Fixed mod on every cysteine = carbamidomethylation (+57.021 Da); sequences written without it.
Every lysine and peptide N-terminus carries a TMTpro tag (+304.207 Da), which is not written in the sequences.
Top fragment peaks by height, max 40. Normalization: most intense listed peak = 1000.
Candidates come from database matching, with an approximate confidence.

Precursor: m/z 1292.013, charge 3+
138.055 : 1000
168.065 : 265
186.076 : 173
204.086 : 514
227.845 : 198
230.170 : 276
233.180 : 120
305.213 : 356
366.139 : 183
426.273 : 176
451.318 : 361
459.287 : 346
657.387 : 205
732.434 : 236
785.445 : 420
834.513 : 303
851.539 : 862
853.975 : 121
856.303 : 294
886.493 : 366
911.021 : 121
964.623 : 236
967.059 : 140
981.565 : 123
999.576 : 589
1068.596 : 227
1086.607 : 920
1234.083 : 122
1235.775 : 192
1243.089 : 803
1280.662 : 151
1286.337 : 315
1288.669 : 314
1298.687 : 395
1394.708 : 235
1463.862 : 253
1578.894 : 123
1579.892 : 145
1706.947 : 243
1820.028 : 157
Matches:
* PGPTQTLSPN[Deamidated]GENNNDIIQDNNGTIIPFRK	very strong, 98%
Chemical formula: C155[13C]14H271N43[15N]4O56 | Theoretical neutral mass: 3873.0154 Da | Intensity explained: 66% | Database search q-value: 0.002 | Protein: Microtubule-associated protein RP/EB family member 2 (MAPRE2, Q15555) | Taxon: Homo sapiens | Residues whose order the peaks leave open: P1-G2, P3-T4, P9-N10, G11-D16, G23-I25, P27-R29
Peaks accounted for:
| m/z | ion |
|---|---|
| 1086.607 | b8 |
| 851.539 | y4 |
| 999.576 | b7 |
| 785.445 | b5 |
| 1298.687 | b10 |
| 886.493 | b6 |
| 451.318 | y1 |
| 305.213 | tag ion |
| 459.287 | b2 |
| 1286.337 | parent-NH3³⁺ |
| 1288.669 | y20²⁺ |
| 834.513 | y4-NH3 |
| 1463.862 | y10 |
| 1706.947 | y12 |
| 732.434 | y10²⁺ |
| 964.623 | y5 |
| 1394.708 | y22²⁺ |
| 1068.596 | b8-H2O |
| 657.387 | b4 |
| 1235.775 | y8 |
| 426.273 | y4²⁺ |
| 1820.028 | y13 |
| 1579.892 | y11 13C |
| 967.059 | y14²⁺ |
| 981.565 | b7-H2O |
| 1578.894 | y11 |
| 853.975 | y12²⁺ |

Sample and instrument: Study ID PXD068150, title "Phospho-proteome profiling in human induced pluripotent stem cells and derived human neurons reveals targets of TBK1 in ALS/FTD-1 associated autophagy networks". Species of origin: Homo sapiens. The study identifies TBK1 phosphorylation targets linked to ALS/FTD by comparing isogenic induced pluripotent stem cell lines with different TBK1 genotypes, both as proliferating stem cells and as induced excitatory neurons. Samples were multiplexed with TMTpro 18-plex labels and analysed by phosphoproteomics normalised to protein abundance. Experimental condition: method: TMTpro 18-plex, Orbitrap HCD MS2. Protein digestion was performed with trypsin. Ion dissociation was performed by HCD.